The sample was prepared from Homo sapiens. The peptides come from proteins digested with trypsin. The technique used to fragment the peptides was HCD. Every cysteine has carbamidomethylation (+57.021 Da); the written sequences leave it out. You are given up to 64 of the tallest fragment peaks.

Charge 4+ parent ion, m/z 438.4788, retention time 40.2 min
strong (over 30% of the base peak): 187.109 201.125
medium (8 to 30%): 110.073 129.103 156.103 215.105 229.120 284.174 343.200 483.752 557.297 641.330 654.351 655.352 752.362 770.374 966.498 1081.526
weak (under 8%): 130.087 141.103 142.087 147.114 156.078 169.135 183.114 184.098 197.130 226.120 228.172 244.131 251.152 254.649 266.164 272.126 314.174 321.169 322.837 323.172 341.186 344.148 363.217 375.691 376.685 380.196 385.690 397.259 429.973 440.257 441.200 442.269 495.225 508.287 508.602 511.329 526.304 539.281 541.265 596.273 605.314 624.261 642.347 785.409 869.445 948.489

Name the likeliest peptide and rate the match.
DIDVVKDPVEDELHK (prob. 0.99)

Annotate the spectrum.
110.07 = immonium H, 129.10 = y1-18, 130.09 = y1-17, 147.11 = y1, 169.14 = int. PV-28, 187.11 = int. DV-28, 197.13 = int. PV, 201.13 = a2, 215.11 = int. DV, 228.17 = int. VK, 229.12 = b2, 244.13 = int. KD, 251.15 = int. LH, 254.65 = y4-18^2, 266.16 = y2-18, 284.17 = y2, 314.17 = int. DVV, 321.17 = y5^2, 322.84 = y8^3, 323.17 = y8^3 13C, 341.19 = int. KDP, 343.20 = int. VKD, 344.15 = b3, 376.69 = y6-18^2, 380.20 = int. ELH, 385.69 = y6^2, 397.26 = y3, 440.26 = int. VKDP, 441.20 = int. DPVE, 442.27 = int. DVVK, 483.75 = y8^2, 495.23 = int. DELH, 508.29 = y4-18, 526.30 = y4, 541.27 = y9^2, 605.31 = y10^2, 641.33 = y5, 752.36 = y6-18, 770.37 = y6, 785.41 = b7, 869.45 = y7, 948.49 = y8-18, 966.50 = y8, 1081.53 = y9